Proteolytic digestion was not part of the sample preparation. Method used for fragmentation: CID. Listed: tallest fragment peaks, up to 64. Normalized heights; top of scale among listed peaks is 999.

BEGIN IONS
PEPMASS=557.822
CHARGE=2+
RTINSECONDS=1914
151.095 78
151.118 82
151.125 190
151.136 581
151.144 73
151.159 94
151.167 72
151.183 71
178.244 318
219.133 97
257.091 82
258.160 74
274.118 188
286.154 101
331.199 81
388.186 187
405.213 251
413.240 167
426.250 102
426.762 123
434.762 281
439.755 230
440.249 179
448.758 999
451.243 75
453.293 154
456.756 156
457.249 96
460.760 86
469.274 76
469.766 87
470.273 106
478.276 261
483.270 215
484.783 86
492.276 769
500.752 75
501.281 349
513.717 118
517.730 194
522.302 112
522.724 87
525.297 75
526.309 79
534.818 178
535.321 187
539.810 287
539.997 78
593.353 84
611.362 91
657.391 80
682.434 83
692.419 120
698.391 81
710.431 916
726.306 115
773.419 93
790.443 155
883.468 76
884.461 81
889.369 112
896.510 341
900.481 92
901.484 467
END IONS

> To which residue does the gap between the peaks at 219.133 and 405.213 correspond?
The step is 186.080; tryptophan (W) has residue mass 186.079 and matches it.

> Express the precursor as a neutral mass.
1113.629 Da. Working: subtract the proton mass 1.00728 from the m/z, then multiply by 2.

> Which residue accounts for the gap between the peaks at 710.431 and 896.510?
The difference is 186.079, which corresponds to tryptophan (W), residue mass 186.079.

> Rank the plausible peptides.
- APRKGTVWSL	secure, 99%

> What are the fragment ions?
| m/z | ion |
|---|---|
| 219.133 | y2 |
| 258.160 | VW-CO internal |
| 274.118 | WS internal |
| 286.154 | VW internal |
| 405.213 | y3 |
| 439.755 | b8-H2O 2+ |
| 440.249 | b8-NH3 2+ |
| 448.758 | b8 2+ |
| 453.293 | b4 |
| 483.270 | b9-H2O 2+ |
| 492.276 | b9 2+ |
| 522.302 | y9 2+ |
| 593.353 | b6-H2O |
| 611.362 | b6 |
| 682.434 | a7 |
| 692.419 | b7-H2O |
| 710.431 | b7 |
| 773.419 | y7-NH3 |
| 790.443 | y7 |
| 896.510 | b8 |

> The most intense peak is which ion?
At m/z 448.758 the ion is b8 2+, which denotes the first 8 residues (APRKGTVW), charge 2+.

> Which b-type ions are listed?
b4, b6, b7, b8 and b9.

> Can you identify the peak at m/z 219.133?
The identity of the m/z 219.133 peak is y2: the last 2 residues (SL), charge 1+.

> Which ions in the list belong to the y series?
y2, y3, y7 and y9.